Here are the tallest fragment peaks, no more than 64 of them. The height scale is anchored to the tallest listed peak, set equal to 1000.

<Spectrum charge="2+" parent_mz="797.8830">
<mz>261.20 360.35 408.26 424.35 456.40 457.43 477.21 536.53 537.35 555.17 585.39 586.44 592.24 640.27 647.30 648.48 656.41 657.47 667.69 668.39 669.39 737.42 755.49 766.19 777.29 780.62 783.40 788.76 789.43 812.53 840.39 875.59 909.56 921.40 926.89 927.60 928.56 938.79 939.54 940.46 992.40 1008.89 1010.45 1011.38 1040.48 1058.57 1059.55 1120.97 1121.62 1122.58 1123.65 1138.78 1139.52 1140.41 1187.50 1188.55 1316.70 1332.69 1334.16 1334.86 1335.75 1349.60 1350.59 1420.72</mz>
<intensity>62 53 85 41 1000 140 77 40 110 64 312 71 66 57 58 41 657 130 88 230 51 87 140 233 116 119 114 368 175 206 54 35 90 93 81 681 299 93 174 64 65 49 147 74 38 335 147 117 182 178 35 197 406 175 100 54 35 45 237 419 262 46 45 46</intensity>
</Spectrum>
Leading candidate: IM(+15.99)FEMN(+0.98)GVAEPIAR - confident
Chemical formula: C69H111N17O22S2; Precursor error: -1.0 ppm; Matched intensity: 79%; Bond coverage: 11 of 13; Neutral mass: 1593.751 Da
Annotation:
261.20 b2
408.26 b3
456.40 y4
457.43 y4 isotope
537.35 b4
585.39 y5
586.44 y5 isotope
640.27 a5
656.41 y6
657.47 y6 isotope
668.39 b5
669.39 b5 isotope
737.42 y7-H2O
755.49 y7
766.19 b6-NH3
783.40 b6
788.76 precursor-H2O++
812.53 y8
840.39 b7
909.56 y9-H2O
921.40 b8-H2O
927.60 y9
928.56 y9 isotope
939.54 b8
940.46 b8 isotope
992.40 b9-H2O
1010.45 b9
1011.38 b9 isotope
1040.48 y10-H2O
1058.57 y10
1059.55 y10 isotope
1139.52 b10
1140.41 b10 isotope
1187.50 y11
1188.55 y11 isotope
1316.70 y12-H2O
1332.69 b12-NH3
1334.86 y12
1335.75 y12 isotope
1349.60 b12
1350.59 b12 isotope
1420.72 b13

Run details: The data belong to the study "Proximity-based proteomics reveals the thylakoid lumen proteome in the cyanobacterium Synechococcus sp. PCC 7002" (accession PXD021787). Organisms in this study: Synechococcus sp. and Picosynechococcus sp. PCC 7002. Sample details: strain: PCC 7002; material: cells; medium: A+ medium, 37 °C, continuous light; treatment: biotin-phenol 2.5 mM 30 min then H2O2 10 mM 1 min (APEX2 labelling); extract: streptavidin enrichment of biotinylated proteins, on-bead trypsin digest. The digesting enzyme was trypsin. Spectra were acquired on Q Exactive HF-X. Fragments were measured at unit resolution, so match them within 0.5 m/z.